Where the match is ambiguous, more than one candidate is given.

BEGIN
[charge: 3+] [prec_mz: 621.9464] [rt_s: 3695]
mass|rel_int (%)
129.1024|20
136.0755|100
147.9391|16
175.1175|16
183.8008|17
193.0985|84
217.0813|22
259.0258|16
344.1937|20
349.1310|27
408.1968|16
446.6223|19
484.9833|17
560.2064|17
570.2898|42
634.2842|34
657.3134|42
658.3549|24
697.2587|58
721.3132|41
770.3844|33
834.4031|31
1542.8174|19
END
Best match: GYPTDMDHIISPEGM[Oxidation]GK
Est. probability: 0.90
Other contenders: n/a
Mods: oxidation on M15 | Chemical formula: C79H122N20O28S2 | Precursor mass error: -0.3 ppm | Matched intensity: 66% | Bonds covered: 4 of 16 | From protein: UPF0371 protein SPD_0310 (SPD_0310, Q04MC1) | Residues: 145-161
Matched peaks: y4 at 408.1968, y6 at 634.2842, y7 at 721.3132, y8 at 834.4031, y1-18 at 129.1024, y4-64 at 344.1937, y6-64 at 570.2898, a2 at 193.0985, TD internal at 217.0813, PTDMD internal at 560.2064, PTDMDH internal at 697.2587, Y immonium at 136.0755

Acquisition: The study's record names Streptococcus pneumoniae TIGR4 and Streptococcus pneumoniae D39. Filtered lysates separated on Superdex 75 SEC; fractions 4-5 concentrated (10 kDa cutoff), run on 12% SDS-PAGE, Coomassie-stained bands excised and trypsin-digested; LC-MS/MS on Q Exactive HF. Sample details: strain: TIGR4; genotype: wild type; material: cell lysate; extract: size-exclusion fractions 4-5, >10 kDa, SDS-PAGE band. Proteolysis was carried out with trypsin. The instrument was Q Exactive HF.